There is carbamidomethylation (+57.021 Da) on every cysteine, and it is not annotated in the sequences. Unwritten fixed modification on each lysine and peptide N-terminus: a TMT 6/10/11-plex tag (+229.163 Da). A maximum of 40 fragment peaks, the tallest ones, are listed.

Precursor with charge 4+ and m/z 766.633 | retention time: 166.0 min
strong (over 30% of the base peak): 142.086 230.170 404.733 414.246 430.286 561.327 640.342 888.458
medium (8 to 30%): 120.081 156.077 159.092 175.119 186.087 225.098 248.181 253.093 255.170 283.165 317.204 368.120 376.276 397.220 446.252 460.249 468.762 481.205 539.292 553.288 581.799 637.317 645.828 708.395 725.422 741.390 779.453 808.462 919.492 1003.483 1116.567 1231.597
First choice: SLMFM(+15.99)QWGQLLDHDLDFTPEPAAR [good, 90%]
Mods: oxidation on M5
Chemical formula: C135[13C]4H208N33[15N]O40S2
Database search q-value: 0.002
Protein match: Myeloperoxidase (MPO, P05164)
Location: 249-272
Taxon: Homo sapiens
Fragment matches:
- 175.119: y1+
- 414.246: y4+
- 640.342: y6+
- 741.390: y7+
- 888.458: y8+
- 1003.483: y9+
- 1116.567: y10+
- 1231.597: y11+
- 317.204: b1+
- 430.286: b2+
- 561.327: b3+
- 708.395: b4+
- 397.220: y4-NH3+
- 919.492: b6-CH4SO+
- 186.087: GQ internal
- 225.098: DH-CO internal
- 253.093: DH internal
- 368.120: DHD internal
- 481.205: LDHD internal
- 120.081: immonium F
- 159.092: immonium W
- 230.170: tag ion

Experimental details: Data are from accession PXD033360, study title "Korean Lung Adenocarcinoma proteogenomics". Derived from Homo sapiens. The digest was prepared with trypsin. MS/MS on Q Exactive, fragmentation by HCD.